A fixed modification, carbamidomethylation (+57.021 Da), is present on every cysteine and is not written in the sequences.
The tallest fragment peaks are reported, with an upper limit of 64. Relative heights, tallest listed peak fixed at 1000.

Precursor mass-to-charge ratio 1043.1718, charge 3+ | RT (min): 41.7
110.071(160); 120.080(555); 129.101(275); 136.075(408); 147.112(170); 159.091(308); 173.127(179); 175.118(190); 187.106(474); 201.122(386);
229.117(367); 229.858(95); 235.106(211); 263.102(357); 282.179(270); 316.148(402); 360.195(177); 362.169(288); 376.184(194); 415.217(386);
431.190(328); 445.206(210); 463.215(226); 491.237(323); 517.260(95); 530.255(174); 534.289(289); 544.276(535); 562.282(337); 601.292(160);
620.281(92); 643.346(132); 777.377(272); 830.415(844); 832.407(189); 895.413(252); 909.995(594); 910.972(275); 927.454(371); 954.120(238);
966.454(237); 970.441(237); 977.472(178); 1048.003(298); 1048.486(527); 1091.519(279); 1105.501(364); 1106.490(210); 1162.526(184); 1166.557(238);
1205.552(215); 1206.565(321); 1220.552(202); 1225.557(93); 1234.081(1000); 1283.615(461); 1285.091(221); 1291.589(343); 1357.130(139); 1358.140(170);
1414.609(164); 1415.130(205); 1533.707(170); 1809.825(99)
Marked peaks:
y1 +R 175.12
y4 +GAG 360.20
y5 +M 491.24
y6 +E 620.28
y8 +PL 830.42
y9 +F 977.47
y10 +N 1091.52
y11 +E 1220.55
y12 +A 1291.59
y15 +GGK 1533.71
y17 +FE 1809.83
y20^2 +GVE 1048.00
y21^2 +D 1105.50
y23^2 +SI 1205.55
y24^2 +G 1234.08
y25^2 +V 1283.62
y26^2 +F 1357.13
b2 +VS 187.11
b4 +ID 415.22
b5 +F 562.28
y24-NH3^2 1225.56
b3-H2O 282.18
b5-H2O 544.28
b6-H2O 643.35
a5 534.29
internal SI-CO 173.13
internal SI 201.12
internal ID 229.12
internal DF-CO 235.11
internal DF 263.10
internal SID 316.15
internal DFV 362.17
internal IDF 376.18
internal LEMG 431.19
internal SIDF 463.22
F immonium 120.08
Proposed peptides:
- VSIDFVGSIDGVEFEGGKAENFPLEMGAGR - very strong
Modifications: none
Precursor mass error: -1.0 ppm
Share of listed intensity explained: 62%
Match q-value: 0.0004
Protein's organism: Vibrio cholerae
Observed mass: 3126.494 Da
Stretches of unproven order: V1-S2, I3-D4, S8-I9, G11-E13, F14-E15, G16-K18, P23-L24, G27-G29

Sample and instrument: Material from Vibrio cholerae O1 biovar El Tor str. N16961 was analysed. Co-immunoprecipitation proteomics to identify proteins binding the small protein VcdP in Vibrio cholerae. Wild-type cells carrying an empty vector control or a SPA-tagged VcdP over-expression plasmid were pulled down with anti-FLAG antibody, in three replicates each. Recorded for this sample: material: cell lysate immunoprecipitate; genotype: wild type with empty vector control; treatment: anti-FLAG pull-down; medium: LB; time: mid-log phase. Proteins were cut into peptides with trypsin. Fragmentation: HCD; instrument: Q Exactive Plus.